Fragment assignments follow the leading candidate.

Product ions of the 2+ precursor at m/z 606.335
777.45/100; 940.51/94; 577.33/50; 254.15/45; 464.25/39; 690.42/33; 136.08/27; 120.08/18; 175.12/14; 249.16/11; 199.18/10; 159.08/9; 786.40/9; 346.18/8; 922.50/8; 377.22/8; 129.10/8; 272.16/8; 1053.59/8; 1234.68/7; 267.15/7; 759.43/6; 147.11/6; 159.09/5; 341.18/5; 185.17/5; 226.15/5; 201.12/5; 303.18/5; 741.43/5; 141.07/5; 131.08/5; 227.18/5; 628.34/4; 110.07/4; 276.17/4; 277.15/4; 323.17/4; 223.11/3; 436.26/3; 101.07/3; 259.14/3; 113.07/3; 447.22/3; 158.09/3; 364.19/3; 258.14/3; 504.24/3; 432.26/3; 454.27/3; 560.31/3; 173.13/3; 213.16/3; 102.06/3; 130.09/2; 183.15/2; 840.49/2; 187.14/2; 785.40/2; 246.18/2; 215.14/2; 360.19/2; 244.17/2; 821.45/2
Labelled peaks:
131.08 → a2
136.08 → imm(Y)
141.07 → b2-H2O
158.09 → y1-NH3
159.08 → b2
173.13 → internal SL-CO
175.12 → y1
187.14 → internal TI-CO
199.18 → internal LL-CO
201.12 → internal SL
215.14 → internal TI
227.18 → internal LL
244.17 → a3
249.16 → internal IY-CO
254.15 → b3-H2O
259.14 → y2-NH3
272.16 → b3
276.17 → y2
277.15 → internal IY
346.18 → internal IYS-H2O
360.19 → y3-NH3
364.19 → internal IYS
377.22 → y3
447.22 → y4-NH3
464.25 → y4
504.24 → b5-H2O
577.33 → y5
690.42 → y6
759.43 → y7-H2O
777.45 → y7
922.50 → y8-H2O
940.51 → y8
1053.59 → y9
Putative peptide: GTIYSLLSTTR (0.99)
Modifications: none | Formula: C53H90N14O18 | Explained intensity: 79% | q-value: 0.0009 | From protein: Metacaspase (Tb11.02.0730, Q386I9) | Residues: 306-316 | Species: Trypanosoma brucei | Precursor neutral mass: 1210.655 Da

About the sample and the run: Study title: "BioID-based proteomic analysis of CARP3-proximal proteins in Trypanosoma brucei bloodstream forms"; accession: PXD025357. This sample is of Trypanosoma brucei origin. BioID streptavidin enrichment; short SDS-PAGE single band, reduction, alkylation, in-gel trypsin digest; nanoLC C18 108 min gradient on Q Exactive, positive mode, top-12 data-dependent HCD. Sample conditions: material: cells; time: bloodstream form. Digestion: trypsin. The measurements were made on Q Exactive. These are deconvoluted peaks, so an ion of higher charge, the precursor included, can appear at its 1+ m/z.